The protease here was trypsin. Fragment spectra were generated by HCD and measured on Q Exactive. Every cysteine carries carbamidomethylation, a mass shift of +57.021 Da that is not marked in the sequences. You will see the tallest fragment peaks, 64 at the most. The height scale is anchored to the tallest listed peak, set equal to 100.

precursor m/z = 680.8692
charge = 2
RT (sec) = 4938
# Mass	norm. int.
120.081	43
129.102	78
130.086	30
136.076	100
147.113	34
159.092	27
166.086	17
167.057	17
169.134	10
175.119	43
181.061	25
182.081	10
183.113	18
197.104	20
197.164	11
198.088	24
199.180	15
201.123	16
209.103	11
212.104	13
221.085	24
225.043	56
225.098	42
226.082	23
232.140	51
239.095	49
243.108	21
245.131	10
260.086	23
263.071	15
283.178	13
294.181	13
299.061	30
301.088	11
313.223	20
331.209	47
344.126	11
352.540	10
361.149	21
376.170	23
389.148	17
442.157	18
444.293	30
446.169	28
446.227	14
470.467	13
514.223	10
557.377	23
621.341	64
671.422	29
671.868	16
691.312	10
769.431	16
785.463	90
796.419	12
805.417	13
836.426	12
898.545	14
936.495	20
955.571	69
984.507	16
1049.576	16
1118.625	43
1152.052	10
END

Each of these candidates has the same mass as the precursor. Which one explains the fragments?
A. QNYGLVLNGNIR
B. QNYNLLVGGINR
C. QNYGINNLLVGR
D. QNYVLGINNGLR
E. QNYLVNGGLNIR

Best fit: C

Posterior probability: 99%
Matched peaks:
y1 175.12
y2 232.14
y3 331.21
y4 444.29
y5 557.38
y6 671.42
y7 785.46
y8 898.55
y9 955.57
y10 1118.63
b2 243.11
b2-H2O 225.10
b2-NH3 226.08
b3-NH3 389.15
b4-NH3 446.17
parent-H2O++ 671.87
immonium Y 136.08